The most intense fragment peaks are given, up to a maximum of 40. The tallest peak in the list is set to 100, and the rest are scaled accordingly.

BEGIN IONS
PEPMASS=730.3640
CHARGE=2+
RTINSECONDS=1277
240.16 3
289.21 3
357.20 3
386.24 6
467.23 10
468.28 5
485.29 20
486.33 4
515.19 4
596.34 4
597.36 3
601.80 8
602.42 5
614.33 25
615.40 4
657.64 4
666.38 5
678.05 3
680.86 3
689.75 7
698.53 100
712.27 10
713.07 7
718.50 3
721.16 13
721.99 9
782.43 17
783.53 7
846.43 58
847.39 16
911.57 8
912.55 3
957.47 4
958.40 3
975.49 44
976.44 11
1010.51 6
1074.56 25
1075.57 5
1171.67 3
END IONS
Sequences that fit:
* AGEKVEPAM[+15.9949]IENR, 0.99
Mods: oxidation on M9
Error: -0.2 ppm
Share of listed intensity explained: 63%
Cleavages seen: 7 of 12
Protein: Elongation factor P (efp, A6QH73)
Precursor neutral mass: 1458.713 Da
Residues the ladder does not order: A1-G2, P7-A8, M9-E11, N12-R13
Peak identities:
ion	m/z
b(3)-H2O	240.16
y(2)	289.21
b(4)	386.24
b(5)-H2O	467.23
b(5)	485.29
b(5) iso1	486.33
b(6)-H2O	596.34
y(10)++	601.80
b(6)	614.33
b(6) iso1	615.40
y(11)++	666.38
parent-H2O++	721.16
b(8)	782.43
b(8) iso1	783.53
y(7)	846.43
y(7) iso1	847.39
b(9)-H2O	911.57
y(8)-H2O	957.47
y(8)	975.49
y(8) iso1	976.44
y(9)	1074.56
y(9) iso1	1075.57
b(11)	1171.67

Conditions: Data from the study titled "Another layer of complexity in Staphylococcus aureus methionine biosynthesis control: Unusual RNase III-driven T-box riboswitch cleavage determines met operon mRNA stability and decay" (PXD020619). The sample material stems from Staphylococcus aureus subsp. aureus str. Newman. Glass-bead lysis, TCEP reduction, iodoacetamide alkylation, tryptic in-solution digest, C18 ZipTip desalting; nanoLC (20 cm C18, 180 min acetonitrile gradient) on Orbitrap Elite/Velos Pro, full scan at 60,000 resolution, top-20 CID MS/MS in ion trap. The peptides come from proteins digested with trypsin. Precursors were fragmented using CID. Low-resolution MS/MS; allow 0.5 m/z on fragment masses.